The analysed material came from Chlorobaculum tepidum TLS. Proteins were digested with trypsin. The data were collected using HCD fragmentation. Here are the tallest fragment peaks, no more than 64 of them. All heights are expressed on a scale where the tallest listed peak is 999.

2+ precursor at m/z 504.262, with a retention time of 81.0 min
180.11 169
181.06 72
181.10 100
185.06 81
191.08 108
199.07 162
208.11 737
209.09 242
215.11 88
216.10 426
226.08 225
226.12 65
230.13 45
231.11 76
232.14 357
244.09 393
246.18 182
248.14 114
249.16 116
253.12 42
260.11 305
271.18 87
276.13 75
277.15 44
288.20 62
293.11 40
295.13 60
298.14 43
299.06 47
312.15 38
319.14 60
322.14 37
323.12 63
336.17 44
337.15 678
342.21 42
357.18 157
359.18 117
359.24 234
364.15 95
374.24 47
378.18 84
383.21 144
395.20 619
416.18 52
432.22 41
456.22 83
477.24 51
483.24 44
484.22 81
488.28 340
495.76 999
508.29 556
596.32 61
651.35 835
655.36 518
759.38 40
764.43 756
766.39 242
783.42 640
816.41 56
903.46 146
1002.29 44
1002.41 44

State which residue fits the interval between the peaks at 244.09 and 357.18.
Measured gap 113.09 versus residue mass 113.08: a match to leucine or isoleucine (L/I).

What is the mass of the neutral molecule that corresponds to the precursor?
Using (m/z − 1.00728) × 2, the mass is 1006.509 Da.

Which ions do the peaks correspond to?
216.10: a2
226.08: b2-H2O
244.09: b2
271.18: y2-NH3
288.20: y2
342.21: y3-NH3
357.18: b3
359.24: y3
364.15: int. YEA
477.24: int. LYEA
488.28: y4
651.35: y5
764.43: y6

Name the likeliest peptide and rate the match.
* NELYEAIR (99%)
Looks chimeric with: QPQFLYGR (2+), giving b2 226.12, y2 232.14, y3 395.20, y4 508.29, y5 655.36, y6 783.42